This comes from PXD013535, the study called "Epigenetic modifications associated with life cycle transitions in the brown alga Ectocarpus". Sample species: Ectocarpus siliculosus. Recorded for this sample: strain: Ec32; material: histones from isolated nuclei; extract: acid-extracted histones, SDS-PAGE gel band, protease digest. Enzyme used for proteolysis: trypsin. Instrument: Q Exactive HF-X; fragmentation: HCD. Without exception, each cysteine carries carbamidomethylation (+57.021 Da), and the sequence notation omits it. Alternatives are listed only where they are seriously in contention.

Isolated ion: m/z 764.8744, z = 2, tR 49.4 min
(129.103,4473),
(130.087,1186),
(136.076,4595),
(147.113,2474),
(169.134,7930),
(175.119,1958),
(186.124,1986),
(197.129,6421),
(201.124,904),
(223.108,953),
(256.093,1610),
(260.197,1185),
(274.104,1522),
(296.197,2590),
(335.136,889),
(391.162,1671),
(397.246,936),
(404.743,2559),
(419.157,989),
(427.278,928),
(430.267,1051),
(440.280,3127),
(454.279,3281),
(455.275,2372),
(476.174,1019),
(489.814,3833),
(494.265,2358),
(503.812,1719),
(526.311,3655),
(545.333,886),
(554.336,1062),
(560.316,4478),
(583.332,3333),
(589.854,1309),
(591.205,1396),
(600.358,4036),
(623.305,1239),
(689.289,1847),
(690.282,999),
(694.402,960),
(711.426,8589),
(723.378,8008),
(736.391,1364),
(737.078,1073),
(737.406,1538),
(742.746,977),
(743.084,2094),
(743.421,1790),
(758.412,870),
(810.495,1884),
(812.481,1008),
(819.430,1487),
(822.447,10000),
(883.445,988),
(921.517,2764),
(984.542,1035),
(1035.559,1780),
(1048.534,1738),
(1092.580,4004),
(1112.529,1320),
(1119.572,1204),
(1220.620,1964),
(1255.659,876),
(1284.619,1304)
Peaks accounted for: 175.12 (y1), 560.32 (y5), 723.38 (y6), 822.45 (y7), 921.52 (y8), 1035.56 (y9), 1092.58 (y10), 274.10 (b3), 256.09 (b3-H2O), 419.16 (b4-H2O), 476.17 (b5-H2O), 591.21 (b6-NH3), 689.29 (b7-H2O), 335.14 (YGN internal), 136.08 (Y immonium)
Top candidate: EGSYGNVVYGNTIR
Est. probability: 99%
Modified residues: none
Molecular formula: C66H101N19O23
Theoretical neutral mass: 1527.7318 Da
Bond coverage: 8 of 13
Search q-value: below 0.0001
Protein match: EsV-1-164 (Esi_0219_0019, D7FRT2)
Residues: 264-277
Taxon: Ectocarpus siliculosus
Order not fixed by the main ion series: E1-S3, G10-I13
Further peaks fit a co-eluting peptide: RANIAGKPVVTATQM[+15.9949]LESM[+15.9949]IK (3+, m/z 764.08): 147.11 (y1), 260.20 (y2), 455.28 (b4), 494.27 (y4), 526.31 (b5), 583.33 (b6), 623.31 (y5), 711.43 (b7), 736.39 (y6), 1112.53 (y9), 1284.62 (y11)